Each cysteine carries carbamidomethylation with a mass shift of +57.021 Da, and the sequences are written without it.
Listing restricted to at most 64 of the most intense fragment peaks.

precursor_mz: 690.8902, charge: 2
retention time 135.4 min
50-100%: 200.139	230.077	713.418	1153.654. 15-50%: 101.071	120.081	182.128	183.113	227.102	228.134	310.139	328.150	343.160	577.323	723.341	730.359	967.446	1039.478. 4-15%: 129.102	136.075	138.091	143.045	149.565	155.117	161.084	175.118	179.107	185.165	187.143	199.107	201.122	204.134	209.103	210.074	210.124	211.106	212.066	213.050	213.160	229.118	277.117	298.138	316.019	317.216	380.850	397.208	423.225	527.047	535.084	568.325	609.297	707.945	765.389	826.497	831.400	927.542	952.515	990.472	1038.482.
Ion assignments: 204.134 [y2 +GK] | 317.216 [y3 +L] | 713.418 [y7] | 826.497 [y8 +L] | 927.542 [y9 +T] | 1153.654 [y11 +PE] | 577.323 [y11 2+] | 228.134 [b2 +QV] | 129.102 [y1-H2O] | 568.325 [y11-H2O 2+] | 210.124 [b2-H2O] | 211.106 [b2-NH3] | 101.071 [a1] | 200.139 [a2] | 298.138 [PAE internal] | 310.139 [PET-H2O internal] | 328.150 [PET internal] | 397.208 [PAEV internal]
Putative peptide: QVPETLPAEVLGK
Assignment confidence: 99%
Competing matches: n/a
Chemical formula: C62H105N15O20 | Theoretical neutral mass: 1379.7660 Da | Mass error: -0.1 ppm | Share of listed intensity explained: 46% | Bonds covered: 6 of 12 | Protein match: NAD(P)H dehydrogenase (quinone) (LOC112280527, A9S819) | Precursor neutral mass: 1379.766 Da | Specificity: one end was not made by the enzyme | Order taken from the database: Q1-V2, P3-E4, P7-V10, G12-K13

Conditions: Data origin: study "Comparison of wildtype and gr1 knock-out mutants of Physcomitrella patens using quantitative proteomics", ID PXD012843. This one is from Physcomitrium patens. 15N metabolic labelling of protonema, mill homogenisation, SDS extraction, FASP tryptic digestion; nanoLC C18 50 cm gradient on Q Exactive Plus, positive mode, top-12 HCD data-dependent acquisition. Sample conditions: material: protonema; treatment: high light; time: 1 h; mixed genotypes: wild type background (plastid roGFP2 sensor line) and gr1 knockout. Cleavage enzyme: trypsin. Frag. method: HCD.